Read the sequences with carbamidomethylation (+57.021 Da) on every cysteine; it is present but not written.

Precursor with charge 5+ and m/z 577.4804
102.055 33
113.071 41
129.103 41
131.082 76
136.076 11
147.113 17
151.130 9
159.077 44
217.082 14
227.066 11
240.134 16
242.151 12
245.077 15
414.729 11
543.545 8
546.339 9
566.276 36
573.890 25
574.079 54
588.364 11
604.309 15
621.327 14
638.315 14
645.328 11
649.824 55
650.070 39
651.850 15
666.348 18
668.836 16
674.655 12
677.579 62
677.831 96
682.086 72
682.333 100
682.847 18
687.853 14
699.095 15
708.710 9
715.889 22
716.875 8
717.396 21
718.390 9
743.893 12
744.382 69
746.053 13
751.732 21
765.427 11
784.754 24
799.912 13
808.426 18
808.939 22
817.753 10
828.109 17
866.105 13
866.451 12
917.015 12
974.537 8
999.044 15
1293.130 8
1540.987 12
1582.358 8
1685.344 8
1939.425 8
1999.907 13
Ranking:
- GTEDEVEKYSESVKEAQEKLEQAEK (prob. 90%)
PTMs: none | Error: -0.4 ppm | Explained intensity: 26% | Backbone bonds with an ion: 9 of 24 | Precursor neutral mass: 2882.366 Da
Annotation:
y1-H2O	129.103
a2	131.082
Imm-Y	136.076
y1	147.113
b2	159.077
y7-NH3 2+	414.729
prec-H2O 5+	573.890
prec-NH3 5+	574.079
y18 3+	708.710
y12 2+	715.889
y13 2+	765.427
y20 3+	784.754
y14 2+	808.939
y22 3+	866.105
y8	974.537

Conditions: The sample was prepared from Homo sapiens. Protease used: trypsin. Method used for fragmentation: HCD.